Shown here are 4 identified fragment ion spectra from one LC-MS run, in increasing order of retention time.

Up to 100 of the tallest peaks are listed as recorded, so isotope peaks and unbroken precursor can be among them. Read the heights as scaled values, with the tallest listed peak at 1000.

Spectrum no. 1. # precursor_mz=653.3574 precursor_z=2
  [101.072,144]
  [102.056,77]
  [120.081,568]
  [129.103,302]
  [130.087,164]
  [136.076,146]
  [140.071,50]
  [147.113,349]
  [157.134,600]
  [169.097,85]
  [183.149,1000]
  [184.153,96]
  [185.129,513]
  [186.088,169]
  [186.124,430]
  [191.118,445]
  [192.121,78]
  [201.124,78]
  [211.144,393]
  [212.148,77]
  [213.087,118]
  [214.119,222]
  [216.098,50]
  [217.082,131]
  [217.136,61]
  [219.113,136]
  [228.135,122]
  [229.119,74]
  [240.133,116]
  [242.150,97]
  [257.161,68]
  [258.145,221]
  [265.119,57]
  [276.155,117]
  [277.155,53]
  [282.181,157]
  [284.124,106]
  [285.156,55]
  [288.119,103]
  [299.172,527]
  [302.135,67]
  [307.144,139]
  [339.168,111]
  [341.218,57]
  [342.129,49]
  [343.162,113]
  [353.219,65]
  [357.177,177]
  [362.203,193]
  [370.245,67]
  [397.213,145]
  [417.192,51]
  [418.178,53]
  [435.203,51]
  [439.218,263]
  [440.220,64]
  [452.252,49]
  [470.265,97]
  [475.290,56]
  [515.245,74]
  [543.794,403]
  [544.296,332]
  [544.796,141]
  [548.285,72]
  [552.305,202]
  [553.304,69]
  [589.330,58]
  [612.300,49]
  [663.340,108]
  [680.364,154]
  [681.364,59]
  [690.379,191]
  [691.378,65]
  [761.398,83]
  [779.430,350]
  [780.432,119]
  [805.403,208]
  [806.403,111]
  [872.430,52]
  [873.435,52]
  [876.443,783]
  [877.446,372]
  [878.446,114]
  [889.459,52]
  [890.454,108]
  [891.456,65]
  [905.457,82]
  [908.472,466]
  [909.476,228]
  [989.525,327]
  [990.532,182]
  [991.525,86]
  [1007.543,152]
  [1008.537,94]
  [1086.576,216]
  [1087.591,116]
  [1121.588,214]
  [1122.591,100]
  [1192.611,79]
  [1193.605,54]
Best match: LANVEVQLYEK
Certainty: very strong
Competing matches: n/a
PTMs: none
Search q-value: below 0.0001
Peak annotations: 157.13: a2; 299.17: b3; 185.13: b2; 908.47: y7; 779.43: y6; 147.11: y1; 989.53: y8-H2O; 129.10: y1-H2O; 439.22: y3; 909.48: y7 isotope; 258.15: y2-H2O; 1121.59: y9; 552.31: y4; 990.53: y8-H2O isotope; 357.18: int EVQ; 130.09: y1-NH3; 680.36: y5; 1007.54: y8; 136.08: Imm-Y; 101.07: Imm-Q; 780.43: y6 isotope; 276.16: y2; 343.16: int NVE; 339.17: int EVQ-H2O; 890.45: y7-H2O; 663.34: y5-NH3; 1122.59: y9 isotope; 470.27: int EVQL; 102.06: Imm-E; 553.30: y4 isotope; 891.46: y7-H2O isotope; 440.22: y3 isotope; 681.36: y5 isotope; 341.22: int VQL; 285.16: int ANV; 277.16: y2 isotope

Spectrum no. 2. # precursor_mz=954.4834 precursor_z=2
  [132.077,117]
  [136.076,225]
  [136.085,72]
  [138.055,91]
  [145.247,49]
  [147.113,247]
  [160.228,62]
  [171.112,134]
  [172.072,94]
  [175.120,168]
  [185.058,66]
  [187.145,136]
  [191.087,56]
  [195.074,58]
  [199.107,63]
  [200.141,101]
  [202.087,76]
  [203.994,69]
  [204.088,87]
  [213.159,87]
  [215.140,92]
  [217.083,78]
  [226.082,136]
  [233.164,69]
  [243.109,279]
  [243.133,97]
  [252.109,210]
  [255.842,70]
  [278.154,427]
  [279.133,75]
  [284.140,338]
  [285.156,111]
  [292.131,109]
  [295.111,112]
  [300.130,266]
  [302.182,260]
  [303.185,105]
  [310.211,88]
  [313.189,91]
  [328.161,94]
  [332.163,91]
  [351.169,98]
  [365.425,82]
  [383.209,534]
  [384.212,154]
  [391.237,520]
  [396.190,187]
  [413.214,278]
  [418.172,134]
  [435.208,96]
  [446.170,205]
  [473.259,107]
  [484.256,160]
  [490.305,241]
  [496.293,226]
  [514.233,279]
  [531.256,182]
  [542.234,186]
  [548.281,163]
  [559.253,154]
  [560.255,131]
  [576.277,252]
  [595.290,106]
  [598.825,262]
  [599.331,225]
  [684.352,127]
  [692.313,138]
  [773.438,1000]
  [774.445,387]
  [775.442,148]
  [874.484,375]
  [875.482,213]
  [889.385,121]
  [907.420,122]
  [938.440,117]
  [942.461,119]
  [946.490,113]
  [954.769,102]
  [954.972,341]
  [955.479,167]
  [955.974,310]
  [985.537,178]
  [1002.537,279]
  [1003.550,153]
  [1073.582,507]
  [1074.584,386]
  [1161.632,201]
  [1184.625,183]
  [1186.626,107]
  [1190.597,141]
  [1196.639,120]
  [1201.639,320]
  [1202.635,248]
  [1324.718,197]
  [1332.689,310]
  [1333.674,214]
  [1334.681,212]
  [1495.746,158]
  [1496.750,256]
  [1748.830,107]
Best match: LGNQYMQAQTPWVLMK
Certainty: very strong
Competing matches: n/a
PTMs: none
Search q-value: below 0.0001
Peak annotations: 773.44: y6; 383.21: int PWV; 391.24: y3; 1073.58: y9; 278.15: y2; 774.45: y6 isotope; 1074.58: y9 isotope; 874.48: y7; 284.14: int PW; 1201.64: y10; 1332.69: y11; 243.11: int NQ; 1002.54: y8; 413.21: b4; 300.13: int GNQ; 1496.75: y12 isotope; 576.28: b5; 1202.64: y10 isotope; 147.11: y1; 490.31: y4; 496.29: int PWVL; 136.08: Imm-Y; 875.48: y7 isotope; 396.19: b4-NH3; 548.28: a5; 484.26: int TPWV; 1495.75: y12; 384.21: int PWV isotope; 559.25: b5-NH3; 1003.55: y8 isotope; 775.44: y6 2nd isotope; 171.11: b2; 889.39: b8-NH3; 295.11: int YM; 285.16: b3; 292.13: int QY; 328.16: int QAQ; 172.07: int GN; 213.16: int VL; 199.11: int TP

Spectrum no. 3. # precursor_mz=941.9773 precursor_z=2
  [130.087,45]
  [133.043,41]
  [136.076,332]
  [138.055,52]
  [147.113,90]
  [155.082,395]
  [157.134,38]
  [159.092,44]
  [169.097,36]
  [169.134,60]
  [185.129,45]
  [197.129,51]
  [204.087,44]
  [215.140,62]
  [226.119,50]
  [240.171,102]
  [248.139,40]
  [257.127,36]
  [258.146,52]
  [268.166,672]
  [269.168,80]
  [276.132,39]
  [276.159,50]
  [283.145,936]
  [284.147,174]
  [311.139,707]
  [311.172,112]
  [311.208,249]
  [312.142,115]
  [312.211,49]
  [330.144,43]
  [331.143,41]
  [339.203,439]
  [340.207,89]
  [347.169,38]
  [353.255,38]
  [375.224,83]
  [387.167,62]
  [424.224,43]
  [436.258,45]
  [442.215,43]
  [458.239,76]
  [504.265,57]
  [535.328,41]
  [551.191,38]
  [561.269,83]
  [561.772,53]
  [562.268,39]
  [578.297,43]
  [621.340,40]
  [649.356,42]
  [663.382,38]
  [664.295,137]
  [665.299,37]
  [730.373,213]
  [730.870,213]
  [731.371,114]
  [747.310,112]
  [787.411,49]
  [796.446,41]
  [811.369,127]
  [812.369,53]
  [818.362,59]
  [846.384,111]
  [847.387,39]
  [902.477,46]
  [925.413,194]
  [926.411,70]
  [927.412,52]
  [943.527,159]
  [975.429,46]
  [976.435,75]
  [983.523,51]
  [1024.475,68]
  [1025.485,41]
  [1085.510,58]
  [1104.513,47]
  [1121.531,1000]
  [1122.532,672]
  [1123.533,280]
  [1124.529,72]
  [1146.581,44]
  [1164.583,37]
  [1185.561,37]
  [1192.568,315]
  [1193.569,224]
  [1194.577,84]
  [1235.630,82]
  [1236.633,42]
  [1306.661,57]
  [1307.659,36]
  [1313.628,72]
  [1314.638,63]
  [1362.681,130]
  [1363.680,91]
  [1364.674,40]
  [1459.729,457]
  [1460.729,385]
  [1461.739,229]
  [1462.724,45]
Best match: QFAGMIAFDVGTAENAIK
Certainty: strong
Competing matches: n/a
PTMs: none
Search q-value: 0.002
Peak annotations: 147.11: y1; 1235.63: y12; 387.17: b4-NH3; 902.48: y9; 130.09: y1-NH3; 1462.72: y14-NH3; 1146.58: y11-H2O; 330.14: b3-NH3; 1236.63: y12 isotope; 248.14: a2; 276.13: b2; 347.17: b3; 1164.58: y11

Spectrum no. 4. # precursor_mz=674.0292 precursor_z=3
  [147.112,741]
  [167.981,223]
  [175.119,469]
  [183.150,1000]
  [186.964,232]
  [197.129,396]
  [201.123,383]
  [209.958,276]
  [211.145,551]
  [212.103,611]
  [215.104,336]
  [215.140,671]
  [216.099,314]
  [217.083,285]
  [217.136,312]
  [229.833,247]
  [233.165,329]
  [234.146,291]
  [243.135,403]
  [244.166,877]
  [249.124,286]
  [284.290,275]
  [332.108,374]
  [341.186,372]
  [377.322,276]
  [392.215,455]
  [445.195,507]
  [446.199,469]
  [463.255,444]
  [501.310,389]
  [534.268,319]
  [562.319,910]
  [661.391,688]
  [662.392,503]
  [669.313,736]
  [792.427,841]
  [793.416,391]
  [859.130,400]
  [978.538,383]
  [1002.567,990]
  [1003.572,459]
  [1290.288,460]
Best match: ELLTDDIAFPLMVVASASK
Certainty: very strong
Competing matches: n/a
PTMs: none
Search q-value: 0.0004
Peak annotations: 1002.57: y10; 562.32: y6; 792.43: y8; 147.11: y1; 669.31: b6-H2O; 661.39: y7; 215.14: a2; 445.20: int LTDD; 662.39: y7 isotope; 1003.57: y10 isotope; 392.22: y4; 463.26: y5; 243.14: b2; 332.11: int TDD; 234.15: y2

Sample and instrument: Digestion of the proteins employed trypsin. Peptide fragmentation: HCD.